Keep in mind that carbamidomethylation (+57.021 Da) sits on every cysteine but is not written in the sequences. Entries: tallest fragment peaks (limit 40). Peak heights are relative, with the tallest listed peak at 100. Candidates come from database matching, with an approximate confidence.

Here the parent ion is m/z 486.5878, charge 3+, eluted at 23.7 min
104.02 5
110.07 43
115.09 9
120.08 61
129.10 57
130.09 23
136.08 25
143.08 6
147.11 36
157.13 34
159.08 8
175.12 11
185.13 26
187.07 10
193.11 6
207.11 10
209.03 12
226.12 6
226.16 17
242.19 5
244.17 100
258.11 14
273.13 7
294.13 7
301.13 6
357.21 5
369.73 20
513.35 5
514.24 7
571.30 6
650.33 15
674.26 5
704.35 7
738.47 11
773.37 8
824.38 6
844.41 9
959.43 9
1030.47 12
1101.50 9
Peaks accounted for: 147.11: y1+, 244.17: y2+, 185.13: b2+, 129.10: y1-H2O+, 130.09: y1-NH3+, 226.16: y2-H2O+, 157.13: a2+, 258.11: internal-AAD, 357.21: internal-IKD
Peptide call: IAADASDDVIKDPK
Confidence: 0.60
Other candidates: none found
Neutral mass: 1456.742 Da

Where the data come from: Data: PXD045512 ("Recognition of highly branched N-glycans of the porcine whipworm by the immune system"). The material is from Trichuris suis. The digestion used trypsin. The data come from Q Exactive.